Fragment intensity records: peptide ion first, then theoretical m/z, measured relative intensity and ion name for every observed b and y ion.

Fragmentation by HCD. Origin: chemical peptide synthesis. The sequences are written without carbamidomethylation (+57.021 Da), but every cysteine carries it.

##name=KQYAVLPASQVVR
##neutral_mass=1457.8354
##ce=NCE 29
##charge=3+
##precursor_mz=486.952
m/z	RA	Annotation
175.119	6	y(1)
257.161	3	b(2)
274.187	5	y(2)
294.677	2	y(5)++
352.211	2	b(6)++
373.256	10	y(3)
378.722	100	y(7)++
400.737	3	b(7)++
420.224	2	b(3)
435.264	4	y(8)++
491.261	9	b(4)
501.314	7	y(4)
588.346	27	y(5)
590.330	49	b(5)
659.383	18	y(6)
703.414	24	b(6)
756.436	45	y(7)
871.504	1	b(8)

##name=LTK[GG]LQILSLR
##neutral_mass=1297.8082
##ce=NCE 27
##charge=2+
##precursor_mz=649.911
m/z	RA	Annotation
175.119	16	y(1)
215.139	18	b(2)
288.203	10	y(2)
375.235	46	y(3)
457.277	30	b(3)
488.319	34	y(4)
542.846	97	y(8)++
570.361	21	b(4)
593.369	74	y(9)++
601.403	39	y(5)
698.420	9	b(5)
729.462	76	y(6)
811.504	21	b(6)
842.546	100	y(7)
924.588	20	b(7)
1084.684	37	y(8)

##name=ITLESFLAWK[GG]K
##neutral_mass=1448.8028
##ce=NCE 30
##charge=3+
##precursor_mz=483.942
m/z	RA	Annotation
147.113	6	y(1)
215.139	47	b(2)
288.169	4	y(3)++
323.687	8	y(4)++
380.229	2	y(5)++
389.251	37	y(2)
457.266	5	b(4)
544.298	9	b(5)
575.330	64	y(3)
618.343	5	y(9)++
646.367	100	y(4)
668.867	5	y(10)++
691.366	15	b(6)
759.451	30	y(5)
804.450	2	b(7)
906.520	10	y(6)
993.552	26	y(7)
1122.594	15	y(8)

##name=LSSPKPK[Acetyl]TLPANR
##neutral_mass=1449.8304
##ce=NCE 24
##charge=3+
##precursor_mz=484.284
m/z	RA	Annotation
201.123	21	b(2)
229.130	18	y(4)++
360.199	3	y(3)
385.208	3	b(4)
441.258	5	b(8)++
457.252	76	y(4)
469.775	11	y(8)++
497.800	1	b(9)++
533.822	13	y(9)++
570.336	5	y(5)
582.348	36	y(10)++
625.864	100	y(11)++
669.380	92	y(12)++
671.383	4	y(6)
881.509	8	b(8)
938.542	16	y(8)
994.593	3	b(9)

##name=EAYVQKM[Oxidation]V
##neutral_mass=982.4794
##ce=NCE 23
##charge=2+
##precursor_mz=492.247
m/z	RA	Annotation
118.086	10	y(1)
201.087	32	b(2)
265.122	15	y(2)
310.675	12	y(5)++
364.150	25	b(3)
392.207	44	y(6)++
393.217	52	y(3)
427.726	4	y(7)++
433.707	7	b(7)++
463.219	8	b(4)
521.275	100	y(4)
591.277	5	b(5)
620.344	69	y(5)
719.372	11	b(6)
783.407	52	y(6)
854.444	4	y(7)
866.408	7	b(7)

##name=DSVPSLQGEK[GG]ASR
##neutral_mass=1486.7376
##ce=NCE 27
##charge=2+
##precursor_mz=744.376
m/z	RA	Annotation
203.066	3	b(2)
262.151	1	y(2)
302.135	2	b(3)
333.188	2	y(3)
501.770	2	y(8)++
545.286	1	y(9)++
575.326	2	y(4)
593.812	100	y(10)++
643.347	6	y(11)++
704.369	1	y(5)
761.390	12	y(6)
889.449	10	y(7)
1002.533	4	y(8)
1089.565	5	y(9)
1186.617	29	y(10)

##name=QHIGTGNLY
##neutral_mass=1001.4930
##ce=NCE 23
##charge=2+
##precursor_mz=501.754
m/z	RA	Annotation
182.081	89	y(1)
266.125	4	b(2)
295.165	21	y(2)
354.675	21	b(7)++
379.209	7	b(3)
411.217	28	b(8)++
436.230	2	b(4)
537.278	4	b(5)
594.299	5	b(6)
624.299	1	y(6)
708.342	100	b(7)
737.383	2	y(7)
821.426	81	b(8)

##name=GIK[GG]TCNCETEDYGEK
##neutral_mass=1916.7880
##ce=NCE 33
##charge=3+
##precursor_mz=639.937
m/z	RA	Annotation
147.113	47	y(1)
171.113	14	b(2)
276.155	9	y(2)
333.177	30	y(3)
394.690	3	b(6)++
413.251	27	b(3)
474.705	3	b(7)++
496.240	59	y(4)
514.298	6	b(4)
611.267	41	y(5)
674.329	9	b(5)
740.310	40	y(6)
788.372	8	b(6)
841.357	100	y(7)
874.349	18	y(13)++
970.400	44	y(8)
1130.431	17	y(9)
1244.474	11	y(10)
1404.504	8	y(11)
1505.552	6	y(12)

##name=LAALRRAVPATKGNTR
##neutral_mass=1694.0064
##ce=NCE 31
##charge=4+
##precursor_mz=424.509
m/z	RA	Annotation
175.119	7	y(1)
185.128	3	b(2)
276.167	5	y(2)
284.524	3	b(8)+++
288.167	8	y(5)++
338.690	3	y(6)++
341.230	3	b(6)++
376.748	2	b(7)++
390.210	10	y(3)
422.735	6	y(8)++
426.282	25	b(8)++
435.942	6	b(13)+++
447.231	100	y(4)
474.809	3	b(9)++
504.302	5	y(14)+++
510.327	38	b(10)++
525.351	4	b(5)
527.981	8	y(15)+++
560.851	28	b(11)++
575.326	12	y(5)
624.899	4	b(12)++
676.374	2	y(6)